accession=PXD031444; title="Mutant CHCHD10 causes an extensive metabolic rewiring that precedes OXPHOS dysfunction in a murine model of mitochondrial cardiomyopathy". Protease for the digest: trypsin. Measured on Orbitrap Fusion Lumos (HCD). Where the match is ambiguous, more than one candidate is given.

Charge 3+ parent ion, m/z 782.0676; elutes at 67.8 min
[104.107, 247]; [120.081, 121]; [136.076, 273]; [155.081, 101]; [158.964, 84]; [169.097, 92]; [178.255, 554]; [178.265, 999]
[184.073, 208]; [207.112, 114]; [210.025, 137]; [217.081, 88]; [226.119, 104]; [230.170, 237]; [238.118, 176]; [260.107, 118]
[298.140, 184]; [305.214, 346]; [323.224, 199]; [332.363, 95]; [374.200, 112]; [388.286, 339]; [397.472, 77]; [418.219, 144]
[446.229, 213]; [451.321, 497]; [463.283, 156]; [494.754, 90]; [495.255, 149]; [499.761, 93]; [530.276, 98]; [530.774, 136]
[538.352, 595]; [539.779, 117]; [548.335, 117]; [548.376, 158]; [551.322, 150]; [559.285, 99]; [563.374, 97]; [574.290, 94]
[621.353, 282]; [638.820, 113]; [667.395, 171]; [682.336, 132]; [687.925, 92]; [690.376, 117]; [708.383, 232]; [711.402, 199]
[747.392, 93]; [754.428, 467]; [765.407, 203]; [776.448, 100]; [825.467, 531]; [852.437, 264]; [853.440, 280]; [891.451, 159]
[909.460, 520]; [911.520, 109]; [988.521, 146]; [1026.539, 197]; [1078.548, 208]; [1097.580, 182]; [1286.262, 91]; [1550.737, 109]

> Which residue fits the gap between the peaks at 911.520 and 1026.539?
The spacing comes out at 115.019. That corresponds to aspartate (D), residue mass 115.027.

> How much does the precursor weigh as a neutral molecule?
From (m/z − 1.00728) × 3 we get 2343.181 Da.

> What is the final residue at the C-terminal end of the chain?
Lysine [K].

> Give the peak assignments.
451.321: y1 +K(+304.21) | 538.352: y2 +S | 667.395: y3 +E | 754.428: y4 +S | 825.467: y5 +A | 988.521: y6 +Y | 911.520: b5 | 1026.539: b6 +D | 1097.580: b7 +A | 298.140: b3-H2O | 711.402: YK(+304.21)D internal | 136.076: imm(Y) | 305.214: tag ion

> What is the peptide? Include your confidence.
DSLYK(+304.21)DAMQYASESK(+304.21) [strong]

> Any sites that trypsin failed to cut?
1; cleavage was missed after K5.